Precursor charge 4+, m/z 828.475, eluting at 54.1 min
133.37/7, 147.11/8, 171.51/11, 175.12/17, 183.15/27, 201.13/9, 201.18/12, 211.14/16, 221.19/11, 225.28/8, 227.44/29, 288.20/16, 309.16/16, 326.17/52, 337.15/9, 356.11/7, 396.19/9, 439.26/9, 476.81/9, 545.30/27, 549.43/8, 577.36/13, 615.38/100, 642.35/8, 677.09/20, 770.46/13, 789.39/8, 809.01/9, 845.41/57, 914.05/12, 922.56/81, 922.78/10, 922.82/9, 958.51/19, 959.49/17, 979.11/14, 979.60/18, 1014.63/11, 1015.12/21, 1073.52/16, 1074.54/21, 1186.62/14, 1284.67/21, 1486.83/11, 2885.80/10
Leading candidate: [+304.2054]-TNK[+304.2054]PSRLPILDIAPLDIGGADQEIR (probable)
Molecular formula: C132[13C]14H248N40[15N]2O44
Matched intensity: 63%
Backbone bonds with an ion: 11 of 24
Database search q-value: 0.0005
Source protein: Collagen type I alpha 2 chain (COL1A2, A0A452G3V6)
Protein positions: 1095-1119
Organism: Capra hircus
Observed mass: 3309.871 Da
Annotation: y1 at 175.12 | LP-CO internal at 183.15 | LP internal at 211.14 | y2 at 288.20 | PLD internal at 326.17 | PILD internal at 439.26 | b3^2 at 476.81 | y4 at 545.30 | b11^3 at 615.38 | y8 at 845.41 | b11-NH3^2 at 914.05 | b11^2 at 922.56 | y9 at 958.51 | b12^2 at 979.11 | b13^2 at 1014.63 | b13^2+i at 1015.12 | y10 at 1073.52 | y10+i at 1074.54 | y11 at 1186.62

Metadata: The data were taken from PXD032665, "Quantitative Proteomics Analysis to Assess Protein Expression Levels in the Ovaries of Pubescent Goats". The sample was obtained from Capra hircus. Experimental condition: strain: Anhui white goat; material: ovary; itraq mix: prepubertal and pubertal ovaries. Digestion enzyme: trypsin. The instrument in this experiment was Q Exactive HF.